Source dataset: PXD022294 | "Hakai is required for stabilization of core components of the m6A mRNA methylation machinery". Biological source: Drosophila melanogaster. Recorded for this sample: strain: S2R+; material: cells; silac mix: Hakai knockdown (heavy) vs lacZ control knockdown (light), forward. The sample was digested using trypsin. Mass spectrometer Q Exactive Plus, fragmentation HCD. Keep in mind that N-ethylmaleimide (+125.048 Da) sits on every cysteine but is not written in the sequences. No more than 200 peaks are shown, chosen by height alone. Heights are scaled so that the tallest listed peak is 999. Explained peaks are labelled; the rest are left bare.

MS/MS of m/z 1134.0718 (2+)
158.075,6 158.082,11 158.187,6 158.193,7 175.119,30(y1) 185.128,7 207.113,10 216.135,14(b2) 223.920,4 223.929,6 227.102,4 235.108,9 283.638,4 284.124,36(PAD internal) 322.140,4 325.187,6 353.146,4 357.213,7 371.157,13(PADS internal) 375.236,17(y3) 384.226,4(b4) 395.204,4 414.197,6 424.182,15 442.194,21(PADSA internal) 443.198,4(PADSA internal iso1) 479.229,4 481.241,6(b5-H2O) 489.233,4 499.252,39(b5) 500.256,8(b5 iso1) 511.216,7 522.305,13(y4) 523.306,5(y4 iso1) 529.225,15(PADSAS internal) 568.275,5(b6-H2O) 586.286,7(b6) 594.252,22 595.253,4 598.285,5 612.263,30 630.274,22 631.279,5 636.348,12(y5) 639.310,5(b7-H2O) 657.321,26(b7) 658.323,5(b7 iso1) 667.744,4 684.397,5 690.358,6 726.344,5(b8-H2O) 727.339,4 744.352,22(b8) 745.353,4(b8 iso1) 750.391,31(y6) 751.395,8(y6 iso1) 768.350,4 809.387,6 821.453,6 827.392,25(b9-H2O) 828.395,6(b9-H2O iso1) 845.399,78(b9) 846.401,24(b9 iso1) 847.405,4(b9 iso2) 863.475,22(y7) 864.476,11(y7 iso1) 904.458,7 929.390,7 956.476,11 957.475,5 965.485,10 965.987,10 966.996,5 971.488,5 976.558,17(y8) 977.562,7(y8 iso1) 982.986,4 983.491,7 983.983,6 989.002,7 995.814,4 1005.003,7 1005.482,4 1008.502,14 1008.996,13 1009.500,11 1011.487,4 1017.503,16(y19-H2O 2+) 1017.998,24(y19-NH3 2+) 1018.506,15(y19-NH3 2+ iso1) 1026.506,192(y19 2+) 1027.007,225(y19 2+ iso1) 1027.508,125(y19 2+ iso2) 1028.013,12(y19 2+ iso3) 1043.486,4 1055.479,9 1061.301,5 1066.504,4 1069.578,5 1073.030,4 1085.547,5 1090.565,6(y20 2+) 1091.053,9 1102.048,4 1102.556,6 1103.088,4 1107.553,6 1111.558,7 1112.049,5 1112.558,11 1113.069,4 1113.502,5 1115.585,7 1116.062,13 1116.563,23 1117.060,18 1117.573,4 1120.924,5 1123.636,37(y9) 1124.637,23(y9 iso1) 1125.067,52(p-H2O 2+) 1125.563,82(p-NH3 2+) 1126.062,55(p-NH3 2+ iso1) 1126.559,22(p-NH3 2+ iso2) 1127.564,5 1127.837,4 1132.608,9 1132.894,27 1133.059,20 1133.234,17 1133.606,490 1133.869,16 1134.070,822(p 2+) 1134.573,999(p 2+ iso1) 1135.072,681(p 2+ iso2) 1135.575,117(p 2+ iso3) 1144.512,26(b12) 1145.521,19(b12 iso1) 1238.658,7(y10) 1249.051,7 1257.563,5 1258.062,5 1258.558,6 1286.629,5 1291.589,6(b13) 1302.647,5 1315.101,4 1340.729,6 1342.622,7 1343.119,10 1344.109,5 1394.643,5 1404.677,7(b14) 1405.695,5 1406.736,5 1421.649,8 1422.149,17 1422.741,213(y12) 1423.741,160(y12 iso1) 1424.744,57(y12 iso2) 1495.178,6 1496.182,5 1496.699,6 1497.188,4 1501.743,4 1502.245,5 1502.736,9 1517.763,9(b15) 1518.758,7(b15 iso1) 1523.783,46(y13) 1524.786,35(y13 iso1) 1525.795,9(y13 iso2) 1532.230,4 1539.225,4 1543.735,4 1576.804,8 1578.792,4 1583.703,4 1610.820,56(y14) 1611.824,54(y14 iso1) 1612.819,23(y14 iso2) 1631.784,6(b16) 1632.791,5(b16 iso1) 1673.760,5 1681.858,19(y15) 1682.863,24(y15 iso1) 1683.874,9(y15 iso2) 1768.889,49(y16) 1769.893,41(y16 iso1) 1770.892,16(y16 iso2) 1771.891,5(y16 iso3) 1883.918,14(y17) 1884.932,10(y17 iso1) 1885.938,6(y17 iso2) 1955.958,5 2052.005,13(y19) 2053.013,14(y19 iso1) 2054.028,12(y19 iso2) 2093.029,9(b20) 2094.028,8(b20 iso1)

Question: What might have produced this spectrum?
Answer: SKPADSASTPSDFLLNNFTVR
Match confidence: confident, 99%